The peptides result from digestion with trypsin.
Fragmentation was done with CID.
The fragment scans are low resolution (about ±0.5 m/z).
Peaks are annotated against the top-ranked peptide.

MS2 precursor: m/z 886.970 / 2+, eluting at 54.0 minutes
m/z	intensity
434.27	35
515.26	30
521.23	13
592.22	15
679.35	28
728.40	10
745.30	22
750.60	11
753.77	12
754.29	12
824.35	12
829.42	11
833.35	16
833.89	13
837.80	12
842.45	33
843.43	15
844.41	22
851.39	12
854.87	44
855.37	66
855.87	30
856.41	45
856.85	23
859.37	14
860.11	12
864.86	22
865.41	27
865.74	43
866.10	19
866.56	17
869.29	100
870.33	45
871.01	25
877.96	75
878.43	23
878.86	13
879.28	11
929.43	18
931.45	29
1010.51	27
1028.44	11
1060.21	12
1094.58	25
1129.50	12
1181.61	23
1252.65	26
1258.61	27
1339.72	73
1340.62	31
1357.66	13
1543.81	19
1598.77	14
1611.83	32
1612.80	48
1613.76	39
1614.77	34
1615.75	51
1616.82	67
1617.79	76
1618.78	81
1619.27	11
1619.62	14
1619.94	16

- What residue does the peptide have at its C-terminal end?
  It is arginine (R).

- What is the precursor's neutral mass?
  The m/z less the proton mass (1.00728), all multiplied by 2, is 1771.925 Da.

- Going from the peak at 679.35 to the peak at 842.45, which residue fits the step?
  Gap of 163.10 observed, consistent with residue mass 163.06 for tyrosine (Y).

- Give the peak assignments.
  434.27 [b1], 515.26 [y4], 521.23 [b2], 592.22 [b3], 679.35 [b4], 728.40 [y6-NH3], 745.30 [y6], 824.35 [b5-H2O], 842.45 [b5], 843.43 [b5 iso1], 844.41 [y7], 877.96 [p-H2O²⁺], 929.43 [b6], 931.45 [y8], 1010.51 [b7-H2O], 1028.44 [b7], 1094.58 [y9], 1129.50 [b8], 1181.61 [y10], 1252.65 [y11], 1258.61 [b9], 1339.72 [y12], 1340.62 [y12 iso1], 1357.66 [b10], 1598.77 [b12]

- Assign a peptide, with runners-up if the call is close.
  {"(tmtpro)-ESASYSVTEVQLR": 0.99}

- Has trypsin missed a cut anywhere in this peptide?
  None.

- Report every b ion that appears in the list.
  b1, b2, b3, b4, b5, b6, b7, b8, b9, b10 and b12.

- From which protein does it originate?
  Fanconi anemia group J protein (BRIP1, Q9BX63), residues 404 to 416.